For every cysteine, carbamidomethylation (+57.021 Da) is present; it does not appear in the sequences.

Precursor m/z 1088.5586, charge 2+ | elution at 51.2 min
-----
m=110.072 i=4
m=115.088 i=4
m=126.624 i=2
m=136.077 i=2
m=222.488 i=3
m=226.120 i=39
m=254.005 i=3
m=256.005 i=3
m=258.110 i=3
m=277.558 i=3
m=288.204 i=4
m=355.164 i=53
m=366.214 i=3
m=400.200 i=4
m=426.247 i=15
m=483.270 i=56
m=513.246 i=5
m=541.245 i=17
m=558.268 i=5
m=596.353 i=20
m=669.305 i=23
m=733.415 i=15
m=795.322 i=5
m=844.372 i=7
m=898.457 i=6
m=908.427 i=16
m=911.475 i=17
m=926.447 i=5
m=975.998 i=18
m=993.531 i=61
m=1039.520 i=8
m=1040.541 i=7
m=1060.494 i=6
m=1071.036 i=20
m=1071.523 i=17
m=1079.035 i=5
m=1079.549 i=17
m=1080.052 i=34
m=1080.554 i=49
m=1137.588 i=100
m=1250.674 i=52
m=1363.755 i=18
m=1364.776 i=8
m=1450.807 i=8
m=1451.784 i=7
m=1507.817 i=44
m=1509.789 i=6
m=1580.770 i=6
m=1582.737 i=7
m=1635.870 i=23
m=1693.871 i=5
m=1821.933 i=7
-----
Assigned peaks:
imm. H 110.072
imm. Y 136.077
b2 226.120
internal QE 258.110
b3 355.164
y4 426.247
y5 483.270
a4 513.246
b4 541.245
y6 596.353
b5 669.305
y7 733.415
b8-H2O 908.427
y17++ 911.475
b8 926.447
y18++ 975.998
y9 993.531
b9 1039.520
prec-H2O++ 1079.549
prec-NH3++ 1080.052
y10 1080.554
y11 1137.588
y12 1250.674
y13 1363.755
y14 1450.807
y15 1507.817
b14 1580.770
y16 1635.870
y17 1821.933
Hits: {"PQEWQGSLLGSPYHLGPGPR": "99%"}
Elemental formula: C99H146N28O28; Bond coverage: 14 of 19; Protein match: Transferrin receptor protein 2 (TFR2, Q9UP52); Residues whose order the peaks leave open: P1-Q2, P12-Y13, P17-R20

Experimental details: Species of origin: Homo sapiens. Fragmentation mode: HCD.